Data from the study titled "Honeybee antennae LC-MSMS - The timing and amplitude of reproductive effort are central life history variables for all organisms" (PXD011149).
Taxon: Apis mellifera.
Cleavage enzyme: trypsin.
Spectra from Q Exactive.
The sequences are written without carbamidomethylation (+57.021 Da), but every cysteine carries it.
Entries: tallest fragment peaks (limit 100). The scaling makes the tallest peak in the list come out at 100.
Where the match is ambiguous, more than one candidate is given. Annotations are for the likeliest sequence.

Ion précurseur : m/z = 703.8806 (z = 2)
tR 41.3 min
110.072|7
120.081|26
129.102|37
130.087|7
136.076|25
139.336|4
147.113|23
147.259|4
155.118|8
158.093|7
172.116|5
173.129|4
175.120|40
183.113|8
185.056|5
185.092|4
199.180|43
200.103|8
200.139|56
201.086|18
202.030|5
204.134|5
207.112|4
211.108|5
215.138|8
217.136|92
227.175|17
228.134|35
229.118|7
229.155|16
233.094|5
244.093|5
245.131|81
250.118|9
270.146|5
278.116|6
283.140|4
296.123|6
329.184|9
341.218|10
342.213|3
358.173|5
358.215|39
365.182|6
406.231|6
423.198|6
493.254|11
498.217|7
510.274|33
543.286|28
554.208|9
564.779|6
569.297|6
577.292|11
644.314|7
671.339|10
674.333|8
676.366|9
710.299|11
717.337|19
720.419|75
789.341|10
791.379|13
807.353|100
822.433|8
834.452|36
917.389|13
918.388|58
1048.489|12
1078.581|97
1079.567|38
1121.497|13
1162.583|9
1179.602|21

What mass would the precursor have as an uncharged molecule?
Evaluating 2 × (m/z − 1.00728) gives 1405.747 Da.

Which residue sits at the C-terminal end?
R, arginine.

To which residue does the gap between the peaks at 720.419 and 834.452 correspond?
They sit 114.033 apart, and that matches asparagine (N) (residue mass 114.043).

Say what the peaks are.
175.120 is y1, 510.274 is y4, 720.419 is y6, 834.452 is y7, 1078.581 is y9, 228.134 is b2, 329.184 is b3, 158.093 is y1-NH3, 493.254 is y4-NH3, 1162.583 is y10-NH3, 211.108 is b2-NH3, 200.139 is a2, 110.072 is immonium H, 120.081 is immonium F

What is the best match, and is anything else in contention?
  NITPFNPLPHTR | near certain, 99%